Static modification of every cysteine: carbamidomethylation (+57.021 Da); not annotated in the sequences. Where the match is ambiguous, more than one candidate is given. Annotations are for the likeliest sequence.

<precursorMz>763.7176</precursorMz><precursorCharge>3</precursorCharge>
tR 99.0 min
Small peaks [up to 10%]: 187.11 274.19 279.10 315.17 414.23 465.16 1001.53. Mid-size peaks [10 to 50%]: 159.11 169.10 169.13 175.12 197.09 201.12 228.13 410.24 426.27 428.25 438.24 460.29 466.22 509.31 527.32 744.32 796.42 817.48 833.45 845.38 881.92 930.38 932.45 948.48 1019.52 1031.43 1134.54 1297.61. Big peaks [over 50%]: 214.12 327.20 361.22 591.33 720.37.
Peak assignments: 175.12: y1 +R | 274.19: y2 +V | 361.22: y3 +S | 460.29: y4 +V | 591.33: y5 +M | 720.37: y6 +E | 833.45: y7 +I | 948.48: y8 +D | 1019.52: y9 +A | 1134.54: y10 +D | 1297.61: y11 +Y | 881.92: y16^2+ | 932.45: y17^2+ +T | 214.12: b2 +VN | 327.20: b3 +I | 426.27: b4 +V | 527.32: b5 +T | 796.42: b8 +PDG | 197.09: b2-NH3 | 509.31: b5-H2O | 159.11: int. VS-CO | 169.10: int. VS-H2O | 187.11: int. VS | 201.12: int. VT | 228.13: int. NI | 279.10: int. YD | 428.25: int. NIVT | 465.16: int. YDAD
Sequences that fit: {"VNIVTPDGPVYDADIEMVSVR": "very strong"}
Modifications: none; Formula: C100H161N25O34S; Calculated mass: 2288.1358 Da; Mass error: -2.1 ppm; Explained intensity: 84%; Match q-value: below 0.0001; Species: Bacillus subtilis; Observed mass: 2288.131 Da; Order not shown by the fragments: V1-N2, P6-G8, P9-V10

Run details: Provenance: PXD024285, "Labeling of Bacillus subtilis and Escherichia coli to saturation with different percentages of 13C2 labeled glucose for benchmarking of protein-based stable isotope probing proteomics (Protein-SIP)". Species listed for the study: Escherichia coli and Bacillus subtilis subsp. subtilis 6051-HGW. Recorded for this sample: strain: ATCC 6051; material: cells; medium: Bacillus minimal medium with glucose; treatment: glucose-2-13C labeling; dose: 0% 13C2 glucose (natural abundance). The sample was digested using trypsin. How were the spectra acquired? On Q Exactive Plus, using HCD.